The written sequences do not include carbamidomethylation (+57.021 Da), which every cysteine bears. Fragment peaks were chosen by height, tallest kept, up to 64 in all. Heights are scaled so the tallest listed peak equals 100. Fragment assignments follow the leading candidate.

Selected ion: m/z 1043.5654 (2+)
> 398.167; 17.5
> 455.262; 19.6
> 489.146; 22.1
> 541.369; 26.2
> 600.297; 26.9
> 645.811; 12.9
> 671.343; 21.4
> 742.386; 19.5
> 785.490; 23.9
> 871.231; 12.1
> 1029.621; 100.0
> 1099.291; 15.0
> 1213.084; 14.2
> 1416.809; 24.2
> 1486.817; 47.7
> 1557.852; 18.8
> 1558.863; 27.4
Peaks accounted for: 541.37 = y5, 785.49 = y7 +PF, 1029.62 = y9 +PF, 1486.82 = y14, 1557.85 = y15 +A, 600.30 = b7, 671.34 = b8 +A, 742.39 = b9 +A, 398.17 = b5-H2O, 455.26 = internal LPFP, 1558.86 = y15 13C
ID: DAASALAAADSLPFPFPVVVK, high, 90%
Calculated mass: 2085.1146 Da
Intensity explained: 78%
Protein: D-alanine--D-alanine ligase (ddl, A0AAE6G3Z5)
Location: 132-152
Taxon: Myxococcus xanthus
Observed mass: 2085.116 Da

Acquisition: Species: Myxococcus xanthus. Sample conditions: material: cells; treatment: biotin 100 µM and cephalexin 35 µg/ml; time: 4 h; medium: 1% CTT liquid medium; extract: streptavidin enrichment of biotinylated proteins, on-bead tryptic digest. Digestion: trypsin. Mass spectrometer: Orbitrap Exploris 480. Fragmentation method: HCD.